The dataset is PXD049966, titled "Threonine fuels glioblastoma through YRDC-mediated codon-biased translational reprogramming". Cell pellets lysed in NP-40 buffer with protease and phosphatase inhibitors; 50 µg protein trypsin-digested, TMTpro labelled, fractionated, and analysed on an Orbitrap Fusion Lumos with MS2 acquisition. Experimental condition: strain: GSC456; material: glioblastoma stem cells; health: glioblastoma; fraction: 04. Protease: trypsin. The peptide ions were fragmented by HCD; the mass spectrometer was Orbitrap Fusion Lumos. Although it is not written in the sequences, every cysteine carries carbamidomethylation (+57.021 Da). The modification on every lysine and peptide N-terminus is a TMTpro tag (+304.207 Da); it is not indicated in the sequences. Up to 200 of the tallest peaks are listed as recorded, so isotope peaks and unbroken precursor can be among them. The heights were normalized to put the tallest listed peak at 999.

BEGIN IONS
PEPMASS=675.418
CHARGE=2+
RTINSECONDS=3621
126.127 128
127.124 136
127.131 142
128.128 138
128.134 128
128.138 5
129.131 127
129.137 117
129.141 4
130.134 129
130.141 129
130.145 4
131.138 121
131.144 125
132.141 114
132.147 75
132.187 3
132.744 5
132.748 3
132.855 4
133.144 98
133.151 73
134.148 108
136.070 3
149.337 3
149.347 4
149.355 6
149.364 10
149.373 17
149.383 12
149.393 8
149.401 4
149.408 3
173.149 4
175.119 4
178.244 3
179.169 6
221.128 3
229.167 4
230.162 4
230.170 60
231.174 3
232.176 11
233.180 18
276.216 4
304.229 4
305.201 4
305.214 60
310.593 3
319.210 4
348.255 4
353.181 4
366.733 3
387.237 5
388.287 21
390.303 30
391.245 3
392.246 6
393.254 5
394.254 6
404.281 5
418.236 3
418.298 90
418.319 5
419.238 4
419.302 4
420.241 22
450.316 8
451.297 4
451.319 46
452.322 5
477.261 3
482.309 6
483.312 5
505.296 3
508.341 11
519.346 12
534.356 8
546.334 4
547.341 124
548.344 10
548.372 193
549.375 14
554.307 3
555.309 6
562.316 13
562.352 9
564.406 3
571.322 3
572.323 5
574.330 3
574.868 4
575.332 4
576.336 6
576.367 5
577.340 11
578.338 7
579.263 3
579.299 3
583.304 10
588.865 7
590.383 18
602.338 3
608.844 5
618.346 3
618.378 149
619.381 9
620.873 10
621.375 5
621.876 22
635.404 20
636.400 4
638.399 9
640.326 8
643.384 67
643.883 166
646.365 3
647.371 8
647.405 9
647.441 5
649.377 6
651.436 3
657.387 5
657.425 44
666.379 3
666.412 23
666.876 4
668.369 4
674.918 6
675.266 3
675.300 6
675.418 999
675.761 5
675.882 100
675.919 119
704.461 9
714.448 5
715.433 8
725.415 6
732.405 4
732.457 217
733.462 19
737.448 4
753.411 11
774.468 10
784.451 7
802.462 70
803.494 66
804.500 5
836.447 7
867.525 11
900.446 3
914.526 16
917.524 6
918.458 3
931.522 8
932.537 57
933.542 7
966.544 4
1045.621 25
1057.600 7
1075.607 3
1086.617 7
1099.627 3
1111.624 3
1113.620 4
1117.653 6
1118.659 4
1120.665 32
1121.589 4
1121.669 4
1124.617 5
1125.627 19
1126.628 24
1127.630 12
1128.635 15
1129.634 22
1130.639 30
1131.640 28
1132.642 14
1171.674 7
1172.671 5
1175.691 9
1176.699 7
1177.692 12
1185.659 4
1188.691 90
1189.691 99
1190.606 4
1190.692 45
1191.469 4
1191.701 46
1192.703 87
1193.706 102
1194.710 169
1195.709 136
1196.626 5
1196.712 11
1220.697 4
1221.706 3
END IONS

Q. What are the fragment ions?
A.
675.418 prec 2+
732.457 y4
548.372 y2
618.378 b3
127.131 reporter
128.128 reporter
127.124 reporter
130.134 reporter
130.141 reporter
126.127 reporter
128.134 reporter
129.131 reporter
131.144 reporter
547.341 b2
131.138 reporter
675.919 prec 2+ 13C
129.137 reporter
132.141 reporter
134.148 reporter
133.144 reporter
418.298 b1
132.147 reporter
133.151 reporter
802.462 b5
803.494 y5
305.214 whole tag
932.537 y6
451.319 y1
390.303 a1
666.412 prec-H2O 2+
635.404 y3
733.462 y4 13C
590.383 a3
914.526 y6-H2O
549.375 y2 13C
519.346 a2
548.344 b2 13C
774.468 a5
619.381 b3 13C
715.433 b4
933.542 y6 13C
784.451 b5-H2O
128.138 reporter
452.322 y1 13C
714.448 y4-H2O
804.500 y5 13C
130.145 reporter
419.302 b1 13C
129.141 reporter
353.181 int(APSP)
366.733 y4 2+

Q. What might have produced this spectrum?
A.
- LEAPSPK, 99%